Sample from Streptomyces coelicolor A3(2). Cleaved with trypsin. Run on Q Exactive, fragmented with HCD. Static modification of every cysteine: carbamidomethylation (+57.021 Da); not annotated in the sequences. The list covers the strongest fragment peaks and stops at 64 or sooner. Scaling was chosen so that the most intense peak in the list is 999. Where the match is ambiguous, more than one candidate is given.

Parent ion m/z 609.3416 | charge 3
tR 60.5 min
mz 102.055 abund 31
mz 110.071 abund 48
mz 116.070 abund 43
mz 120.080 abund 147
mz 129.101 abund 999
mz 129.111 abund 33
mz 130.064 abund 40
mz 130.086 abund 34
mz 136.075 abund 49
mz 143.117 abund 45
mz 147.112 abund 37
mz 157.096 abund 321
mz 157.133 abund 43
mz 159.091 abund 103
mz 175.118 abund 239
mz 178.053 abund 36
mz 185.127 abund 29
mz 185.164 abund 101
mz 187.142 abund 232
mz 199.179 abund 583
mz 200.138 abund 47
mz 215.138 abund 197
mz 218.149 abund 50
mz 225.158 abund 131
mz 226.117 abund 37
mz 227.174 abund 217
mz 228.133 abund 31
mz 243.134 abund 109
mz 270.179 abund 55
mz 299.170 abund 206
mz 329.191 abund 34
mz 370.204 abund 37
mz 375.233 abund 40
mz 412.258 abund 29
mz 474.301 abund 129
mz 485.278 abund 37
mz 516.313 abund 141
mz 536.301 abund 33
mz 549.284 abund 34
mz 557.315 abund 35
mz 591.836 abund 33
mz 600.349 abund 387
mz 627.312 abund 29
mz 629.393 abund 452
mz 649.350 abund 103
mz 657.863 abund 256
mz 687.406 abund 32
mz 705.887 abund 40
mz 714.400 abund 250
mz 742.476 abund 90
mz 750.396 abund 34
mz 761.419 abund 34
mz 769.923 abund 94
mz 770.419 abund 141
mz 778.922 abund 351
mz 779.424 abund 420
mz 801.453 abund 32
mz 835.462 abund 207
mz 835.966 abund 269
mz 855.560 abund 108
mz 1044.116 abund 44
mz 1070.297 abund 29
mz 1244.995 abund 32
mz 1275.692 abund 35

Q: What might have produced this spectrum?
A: (+43.01)-IIELDKNRNNVVLSR
How sure: 0.85

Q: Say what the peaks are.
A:
a1: 129.101
y13++ isotope: 779.424
y10++: 600.349
y13++: 778.922
b1: 157.096
y14++ isotope: 835.966
y11++: 657.863
y12++: 714.400
y1: 175.118
y14++: 835.462
internal-IE-CO: 215.138
y13-H2O++ isotope: 770.419
y4: 474.301
internal-IE: 243.134
y11-NH3++: 649.350
y13-H2O++: 769.923
b2: 270.179
y3: 375.233
y12-NH3++: 705.887
y14+++: 557.315
y9++: 536.301
y10-NH3++: 591.836
y7: 801.453
y6: 687.406
immonium E: 102.055